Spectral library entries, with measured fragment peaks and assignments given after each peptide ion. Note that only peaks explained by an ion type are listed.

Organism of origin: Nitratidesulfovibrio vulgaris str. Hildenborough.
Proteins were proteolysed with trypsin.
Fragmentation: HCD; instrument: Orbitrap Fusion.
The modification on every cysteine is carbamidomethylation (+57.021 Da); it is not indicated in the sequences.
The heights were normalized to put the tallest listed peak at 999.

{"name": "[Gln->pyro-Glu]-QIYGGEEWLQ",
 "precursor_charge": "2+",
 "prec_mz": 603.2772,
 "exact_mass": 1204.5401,
 "mz": [130.051, 136.076, 147.077, 187.072, 197.129, 221.094, 244.093, 260.161, 278.117, 373.137, 407.156, 445.209, 502.232, 631.276],
 "int": [615, 999, 929, 112, 135, 67, 128, 266, 70, 120, 110, 110, 128, 94],
 "ion": ["y1-NH3+", "immonium Y", "y1+", "int GE", "a2+", "int YG", "int GGE", "y2+", "int YGG", "int GGEE", "int YGGE", "b4+", "b5+", "b6+"]}
Estimated confidence: 0.99

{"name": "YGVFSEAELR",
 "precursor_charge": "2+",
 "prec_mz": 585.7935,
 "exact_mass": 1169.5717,
 "mz": [120.081, 136.076, 175.120, 193.098, 201.088, 221.093, 271.177, 288.204, 320.161, 399.237, 488.284, 577.286, 599.319, 617.329, 686.349, 704.361, 833.417, 851.430, 950.497, 1007.521],
 "int": [160, 410, 107, 55, 28, 492, 21, 121, 162, 21, 175, 27, 31, 166, 21, 632, 61, 999, 119, 302],
 "ion": ["immonium F", "immonium Y", "y1+", "a2+", "int EA", "b2+", "y2-NH3+", "y2+", "b3+", "y3-H2O+", "y4+", "p-NH3++", "y5-H2O+", "y5+", "y6-H2O+", "y6+", "y7-H2O+", "y7+", "y8+", "y9+"]}
Estimated confidence: 0.99

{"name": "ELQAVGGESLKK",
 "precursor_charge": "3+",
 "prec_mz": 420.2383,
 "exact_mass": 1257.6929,
 "mz": [101.072, 102.056, 115.051, 129.103, 130.087, 143.119, 147.114, 171.114, 172.109, 187.072, 200.104, 215.140, 225.124, 242.187, 244.094, 257.199, 275.209, 293.683, 331.126, 331.199, 353.183, 359.710, 388.294, 409.245, 424.221, 444.762, 475.326, 499.787, 500.285, 604.368, 661.392, 700.400, 718.413, 817.481],
 "int": [280, 132, 66, 517, 109, 425, 145, 97, 76, 51, 59, 428, 257, 57, 54, 53, 211, 65, 104, 74, 437, 301, 70, 89, 64, 40, 302, 121, 161, 72, 141, 57, 999, 130],
 "ion": ["immonium Q", "a1+", "int GG", "y1-H2O+", "y1-NH3+", "int AV-CO", "y1+", "int AV", "int QA-CO", "int GE", "int QA", "a2+", "b2-H2O+", "int LK", "int GGE", "y2-H2O+", "y2+", "y5-H2O++", "int GGES", "y6++", "b3-H2O+", "y7++", "y3+", "y8++", "b4-H2O+", "y9++", "y4+", "y10-H2O++", "y10-NH3++", "y5+", "y6+", "y7-H2O+", "y7+", "y8+"]}
Estimated confidence: 0.99

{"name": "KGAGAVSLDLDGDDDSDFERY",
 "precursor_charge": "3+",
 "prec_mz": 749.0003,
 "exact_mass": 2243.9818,
 "mz": [120.081, 338.183, 467.226, 484.290, 684.406, 729.320, 799.435, 816.356, 931.386, 1046.414, 1218.455],
 "int": [354, 133, 213, 228, 203, 131, 999, 522, 360, 162, 523],
 "ion": ["b3-H2O++", "y2+", "y3+", "b6+", "b8+", "y5+", "b9+", "y6+", "y7+", "y8+", "y10+"]}
Estimated confidence: 0.99